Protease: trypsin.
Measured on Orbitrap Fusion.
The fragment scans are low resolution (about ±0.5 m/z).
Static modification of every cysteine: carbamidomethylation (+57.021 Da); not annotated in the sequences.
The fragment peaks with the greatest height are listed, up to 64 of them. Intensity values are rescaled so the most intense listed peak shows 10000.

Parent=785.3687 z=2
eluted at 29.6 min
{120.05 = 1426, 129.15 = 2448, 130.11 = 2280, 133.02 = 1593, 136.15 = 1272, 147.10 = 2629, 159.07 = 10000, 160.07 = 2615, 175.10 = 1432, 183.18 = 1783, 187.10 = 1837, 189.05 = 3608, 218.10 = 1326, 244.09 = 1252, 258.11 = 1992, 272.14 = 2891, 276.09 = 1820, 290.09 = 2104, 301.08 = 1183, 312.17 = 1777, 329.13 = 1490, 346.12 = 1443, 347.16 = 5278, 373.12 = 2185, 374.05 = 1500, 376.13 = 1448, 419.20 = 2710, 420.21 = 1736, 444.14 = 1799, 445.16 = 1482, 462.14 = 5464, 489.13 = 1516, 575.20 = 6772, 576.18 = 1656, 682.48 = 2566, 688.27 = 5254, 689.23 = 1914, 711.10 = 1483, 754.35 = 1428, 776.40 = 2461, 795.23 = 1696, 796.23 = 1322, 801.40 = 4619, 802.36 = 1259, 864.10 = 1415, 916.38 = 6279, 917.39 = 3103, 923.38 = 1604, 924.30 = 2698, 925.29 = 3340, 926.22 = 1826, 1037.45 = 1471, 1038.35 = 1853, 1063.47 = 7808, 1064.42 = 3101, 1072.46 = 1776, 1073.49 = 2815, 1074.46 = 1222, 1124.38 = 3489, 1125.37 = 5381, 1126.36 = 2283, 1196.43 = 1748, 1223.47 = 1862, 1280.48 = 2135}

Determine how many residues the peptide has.
Peptide length = 14 residues.

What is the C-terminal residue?
Lysine, K.

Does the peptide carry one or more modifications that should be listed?
No reportable modification.

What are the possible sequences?
* MGTGCFDLLLDAEK (near certain, 99%)

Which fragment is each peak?
- 1063.47: y9
- 575.20: y5
- 916.38: y8
- 462.14: y4
- 347.16: y3
- 688.27: y6
- 801.40: y7
- 189.05: b2
- 917.39: y8 isotope
- 1064.42: y9 isotope
- 147.10: y1
- 776.40: precursor-H2O++
- 1280.48: y11
- 290.09: b3
- 258.11: y2-H2O
- 689.23: y6 isotope
- 1223.47: b11 or y10
- 276.09: y2
- 444.14: y4-H2O
- 576.18: y5 isotope
- 489.13: b5-H2O
- 329.13: y3-H2O or b4-H2O
- 120.05: immonium F
- 802.36: y7 isotope

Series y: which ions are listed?
y1, y2, y3, y4, y5, y6, y7, y8, y9 and y11.

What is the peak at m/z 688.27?
You are looking at y6 at m/z 688.27, which corresponds to the last 6 residues (LLDAEK), charge 1+.

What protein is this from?
DNA-directed RNA polymerase II subunit RPB1 (Polr2A, P04052, Drosophila melanogaster), residues 1458 to 1471 (shared; other genes: 2).

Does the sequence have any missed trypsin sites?
None were missed.